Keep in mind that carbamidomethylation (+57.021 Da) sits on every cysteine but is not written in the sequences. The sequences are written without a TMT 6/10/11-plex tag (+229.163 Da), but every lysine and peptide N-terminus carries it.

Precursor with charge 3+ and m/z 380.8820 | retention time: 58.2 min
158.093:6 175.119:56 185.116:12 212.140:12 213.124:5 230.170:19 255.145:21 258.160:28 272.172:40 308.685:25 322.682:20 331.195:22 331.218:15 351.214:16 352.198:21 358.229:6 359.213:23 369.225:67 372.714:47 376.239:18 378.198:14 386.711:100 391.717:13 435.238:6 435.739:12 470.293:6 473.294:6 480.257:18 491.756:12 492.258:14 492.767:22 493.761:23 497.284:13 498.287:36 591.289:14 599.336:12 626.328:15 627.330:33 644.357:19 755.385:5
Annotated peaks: 386.71 = b4^2, 369.23 = y3, 175.12 = y1, 272.17 = y2, 498.29 = b2-NH3, 627.33 = b3-NH3, 258.16 = b2^2, 359.21 = b1, 352.20 = y3-NH3, 255.15 = y2-NH3, 322.68 = b3^2, 644.36 = b3, 230.17 = whole tag, 480.26 = y4-NH3, 351.21 = y3-H2O, 626.33 = y5, 331.22 = a1, 378.20 = b4-NH3^2, 497.28 = y4, 391.72 = y6^2, 185.12 = y3^2, 158.09 = y1-NH3, 435.24 = b5^2, 755.39 = b4-NH3
Leading candidate: EREQPPR
Confidence in the match: 99%
Other possibilities: none
Theoretical neutral mass: 1139.6250 Da
Mass error: -0.7 ppm
Share of listed intensity explained: 71%
Bonds covered: 6 of 6
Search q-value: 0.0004
Neutral mass: 1139.624 Da
Residues the ladder does not order: none

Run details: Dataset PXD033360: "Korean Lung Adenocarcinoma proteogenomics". This sample is of Homo sapiens origin. Sample conditions: material: lung tissue; clinical group: never-smoker lung adenocarcinoma without EGFR or ALK alteration; extract: tryptic peptides, high-pH reversed-phase fraction, global proteome; fraction: 22. Protease used: trypsin. Instrument: Q Exactive (fragmentation by HCD).